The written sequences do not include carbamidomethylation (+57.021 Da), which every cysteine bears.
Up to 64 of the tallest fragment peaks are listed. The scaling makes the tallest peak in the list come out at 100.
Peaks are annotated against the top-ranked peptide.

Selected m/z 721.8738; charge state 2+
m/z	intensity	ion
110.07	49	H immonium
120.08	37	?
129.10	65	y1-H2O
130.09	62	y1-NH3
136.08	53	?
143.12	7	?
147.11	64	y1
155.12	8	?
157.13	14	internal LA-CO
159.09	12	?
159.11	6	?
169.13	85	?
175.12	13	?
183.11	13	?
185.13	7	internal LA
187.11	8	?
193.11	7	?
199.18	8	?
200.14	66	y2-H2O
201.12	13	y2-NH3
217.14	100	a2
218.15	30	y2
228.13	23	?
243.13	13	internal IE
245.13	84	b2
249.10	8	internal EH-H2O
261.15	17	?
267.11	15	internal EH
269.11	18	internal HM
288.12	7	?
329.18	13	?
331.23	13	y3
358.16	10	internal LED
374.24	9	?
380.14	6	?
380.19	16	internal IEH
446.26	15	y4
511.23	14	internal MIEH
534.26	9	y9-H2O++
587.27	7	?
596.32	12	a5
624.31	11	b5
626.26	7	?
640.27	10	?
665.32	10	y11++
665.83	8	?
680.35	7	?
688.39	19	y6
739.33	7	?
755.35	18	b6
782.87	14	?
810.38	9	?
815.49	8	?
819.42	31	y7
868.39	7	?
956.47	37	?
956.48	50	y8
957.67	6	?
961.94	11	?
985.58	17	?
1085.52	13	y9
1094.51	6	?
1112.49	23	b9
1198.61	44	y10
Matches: {"LMIEHMLEDLAK": 0.99}
Modifications: none
Calculated monoisotopic mass: 1441.7309 Da
Bond coverage: 10 of 11
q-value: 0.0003
Neutral mass: 1441.733 Da
Stretches of unproven order: L7-E8

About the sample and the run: For digestion, trypsin was used. MS instrument: Q Exactive. Fragments with a clear isotope pattern were recalculated as singly charged ions.